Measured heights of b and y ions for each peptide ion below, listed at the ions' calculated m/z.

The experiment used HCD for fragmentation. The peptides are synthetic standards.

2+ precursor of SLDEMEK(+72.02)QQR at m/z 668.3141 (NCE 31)
175.12 78 = y1;
201.12 62 = b2;
303.18 31 = y2;
316.15 57 = b3;
380.70 1 = y5++;
431.24 43 = y3;
445.19 25 = b4;
446.22 12 = y6++;
453.20 1 = b7++;
568.26 1 = y8++;
576.23 2 = b5;
581.26 1 = b9++;
624.80 1 = y9++;
631.35 59 = y4;
705.28 6 = b6;
760.39 93 = y5;
891.44 72 = y6;
905.39 2 = b7;
1020.48 40 = y7;
1033.45 1 = b8;
1135.50 100 = y8;
1161.51 1 = b9;
1248.59 1 = y9

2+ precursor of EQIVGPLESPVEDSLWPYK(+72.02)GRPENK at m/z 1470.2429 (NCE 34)
147.11 19 = y1;
258.11 47 = b2;
371.19 29 = b3;
700.37 15 = y6;
1160.61 100 = y9;
1235.62 17 = y21++;
1346.69 17 = y10;
1546.80 16 = y12

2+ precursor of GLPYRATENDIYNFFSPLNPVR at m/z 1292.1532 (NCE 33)
175.12 100 = y1;
268.17 21 = b3;
371.24 79 = y3;
695.42 81 = y6;
782.45 62 = y7;
929.52 32 = y8;
1076.59 34 = y9;
1190.63 51 = y10;
1353.69 49 = y11

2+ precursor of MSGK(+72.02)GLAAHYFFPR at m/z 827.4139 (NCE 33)
175.12 62 = y1;
219.08 12 = b2;
272.17 43 = y2;
419.24 19 = y3;
476.22 12 = b4;
566.31 25 = y4;
718.38 17 = y12++;
729.37 31 = y5;
866.43 66 = y6;
937.47 80 = y7;
1008.51 78 = y8;
1121.59 26 = y9;
1178.61 100 = y10

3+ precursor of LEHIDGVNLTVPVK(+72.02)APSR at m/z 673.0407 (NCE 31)
175.12 9 = y1;
243.13 9 = b2;
247.14 2 = b4++;
359.20 8 = y3;
365.22 3 = y6++;
380.19 7 = b3;
413.74 31 = y7++;
430.24 9 = y4;
439.72 5 = b8++;
463.28 2 = y8++;
493.28 2 = b4;
496.26 1 = b9++;
546.79 3 = b10++;
608.30 4 = b5;
627.36 1 = y11++;
630.36 18 = y5;
665.33 6 = b6;
694.38 1 = b13++;
729.43 5 = y6;
764.39 12 = b7;
826.48 100 = y7;
878.44 26 = b8;
925.55 8 = y8;
991.52 4 = b9;
1026.59 3 = y9;
1092.57 5 = b10;
1139.68 1 = y10;
1191.64 1 = b11

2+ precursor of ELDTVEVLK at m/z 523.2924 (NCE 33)
147.11 60 = y1;
243.13 10 = b2;
260.20 44 = y2;
359.27 33 = y3;
488.31 64 = y4;
587.38 64 = y5;
688.42 49 = y6;
803.45 100 = y7

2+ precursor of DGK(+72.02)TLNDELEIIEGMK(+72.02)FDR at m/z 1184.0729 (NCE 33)
173.06 7 = b2;
175.12 74 = y1;
290.15 13 = y2;
373.17 93 = b3;
437.21 17 = y3;
474.22 27 = b4;
637.33 31 = y4;
768.37 10 = y5;
825.39 78 = y6;
954.43 85 = y7;
1067.52 100 = y8;
1180.60 64 = y9;
1309.65 64 = y10;
1422.73 39 = y11;
1551.77 20 = y12;
1666.80 33 = y13;
1780.84 35 = y14;
1893.93 10 = y15;
1994.97 9 = y16

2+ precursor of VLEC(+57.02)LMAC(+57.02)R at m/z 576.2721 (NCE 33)
175.12 43 = y1;
213.16 32 = b2;
335.15 10 = y2;
342.20 5 = b3;
405.67 3 = y6++;
406.19 30 = y3;
502.23 2 = b4;
526.74 2 = y8++;
537.23 48 = y4;
615.32 1 = b5;
650.31 35 = y5;
810.34 60 = y6;
939.38 100 = y7;
1052.47 17 = y8

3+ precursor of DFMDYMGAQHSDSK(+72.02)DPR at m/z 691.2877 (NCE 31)
175.12 23 = y1;
263.10 23 = b2;
272.17 100 = y2;
387.20 3 = y3;
394.14 5 = b3;
507.24 4 = y8++;
509.17 2 = b4;
587.31 1 = y4;
606.78 1 = y10++;
635.29 4 = y11++;
674.35 49 = y5;
700.81 1 = y12++;
782.35 3 = y13++;
789.37 1 = y6;
839.86 9 = y14++;
876.41 4 = y7;
905.38 3 = y15++;
1013.46 2 = y8;
1141.52 1 = y9;
1269.58 1 = y11

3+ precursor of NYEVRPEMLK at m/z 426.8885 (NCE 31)
147.11 81 = y1;
260.20 17 = y2;
278.11 6 = b2;
309.17 10 = y5++;
380.19 10 = b6++;
387.22 16 = y6++;
391.24 11 = y3;
436.75 100 = y7++;
444.71 1 = b7++;
501.28 63 = y8++;
506.22 1 = b4;
520.28 2 = y4;
582.81 22 = y9++;
773.43 3 = y6;
872.50 1 = y7;
888.42 1 = b7

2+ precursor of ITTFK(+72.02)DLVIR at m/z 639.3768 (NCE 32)
175.12 51 = y1;
215.14 48 = b2;
288.20 25 = y2;
308.19 1 = y5++;
387.27 22 = y3;
408.25 14 = y6++;
446.24 1 = b7++;
463.26 2 = b4;
481.79 23 = y7++;
500.36 39 = y4;
532.31 8 = y8++;
552.32 6 = b9++;
582.83 2 = y9++;
615.38 82 = y5;
778.40 1 = b6;
815.50 96 = y6;
891.48 2 = b7;
962.57 75 = y7;
990.55 1 = b8;
1063.61 100 = y8;
1103.63 1 = b9;
1164.66 38 = y9

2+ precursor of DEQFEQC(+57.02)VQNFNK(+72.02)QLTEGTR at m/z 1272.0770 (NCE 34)
175.12 55 = y1;
245.08 65 = b2;
276.17 8 = y2;
333.19 96 = y3;
373.14 95 = b3;
462.23 45 = y4;
520.20 41 = b4;
563.28 83 = y5;
649.25 16 = b5;
676.36 58 = y6;
804.42 48 = y7;
1004.54 45 = y8;
1118.58 79 = y9;
1265.65 59 = y10;
1379.69 82 = y11;
1507.75 100 = y12;
1606.82 49 = y13

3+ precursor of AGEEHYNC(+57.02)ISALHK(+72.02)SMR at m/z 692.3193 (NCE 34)
129.07 8 = b2;
175.12 43 = y1;
258.11 9 = b3;
306.16 7 = y2;
365.69 50 = y5++;
393.19 27 = y3;
401.16 5 = b7++;
422.23 7 = y6++;
457.75 6 = y7++;
501.26 13 = y8++;
524.21 22 = b5;
593.31 68 = y4;
687.27 14 = b6;
730.37 100 = y5;
801.32 15 = b7;
843.45 33 = y6;
914.49 39 = y7;
1001.52 96 = y8;
1114.60 13 = y9